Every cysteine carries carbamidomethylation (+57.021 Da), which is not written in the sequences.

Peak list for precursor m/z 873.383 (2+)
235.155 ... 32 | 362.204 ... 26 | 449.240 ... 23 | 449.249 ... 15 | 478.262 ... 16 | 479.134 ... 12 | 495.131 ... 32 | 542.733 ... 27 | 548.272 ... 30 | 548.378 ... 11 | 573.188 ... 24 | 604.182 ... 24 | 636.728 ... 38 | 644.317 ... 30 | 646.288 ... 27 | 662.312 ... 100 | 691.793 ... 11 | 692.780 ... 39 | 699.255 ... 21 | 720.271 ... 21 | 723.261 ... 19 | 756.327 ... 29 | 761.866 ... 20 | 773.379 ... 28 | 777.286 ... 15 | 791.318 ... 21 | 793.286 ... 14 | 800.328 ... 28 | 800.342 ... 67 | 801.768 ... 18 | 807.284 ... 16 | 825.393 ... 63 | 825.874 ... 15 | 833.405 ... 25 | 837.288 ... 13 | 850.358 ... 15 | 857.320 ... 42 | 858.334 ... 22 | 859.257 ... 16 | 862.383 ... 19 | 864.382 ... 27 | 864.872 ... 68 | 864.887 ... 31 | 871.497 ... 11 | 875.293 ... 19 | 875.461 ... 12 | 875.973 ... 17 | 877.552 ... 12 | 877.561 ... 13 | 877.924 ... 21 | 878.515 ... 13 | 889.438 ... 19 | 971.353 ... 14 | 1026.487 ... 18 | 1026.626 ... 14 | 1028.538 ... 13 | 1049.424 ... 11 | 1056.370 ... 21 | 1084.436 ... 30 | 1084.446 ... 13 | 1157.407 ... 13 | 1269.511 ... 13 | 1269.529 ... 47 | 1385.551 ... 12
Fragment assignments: 362.204 is y3, 548.272 is y5, 662.312 is y6, 889.438 is y8, 1026.487 is y9, 756.327 is y12++, 720.271 is b5, 857.320 is b6, 971.353 is b7, 1084.446 is b8, 542.733 is b8++, 1269.529 is b10, 692.780 is b11++, 800.328 is b13++, 791.318 is b13-H2O++, 864.382 is p-H2O++, 864.872 is p-NH3++, 864.887 is p-H2O++ M+1
Best match: FSEIY(+79.97)HNINADQSK, 99%
Modified residues: phosphorylation on Y5 | Chemical formula: C73H109N20O28P | Intensity explained: 39% | Cleavages seen: 9 of 13 | Protein: Aryl hydrocarbon receptor nuclear translocator (ARNT, P27540) | Precursor neutral mass: 1744.751 Da | Order not shown by the fragments: F1-S2, E3-Y5, Q12-S13

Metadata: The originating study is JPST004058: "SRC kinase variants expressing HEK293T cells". The sample was sourced from Homo sapiens. Recorded for this sample: strain: HEK293T; material: cell lysate; extract: TiO2 phosphopeptide enrichment. The peptides come from proteins digested with trypsin.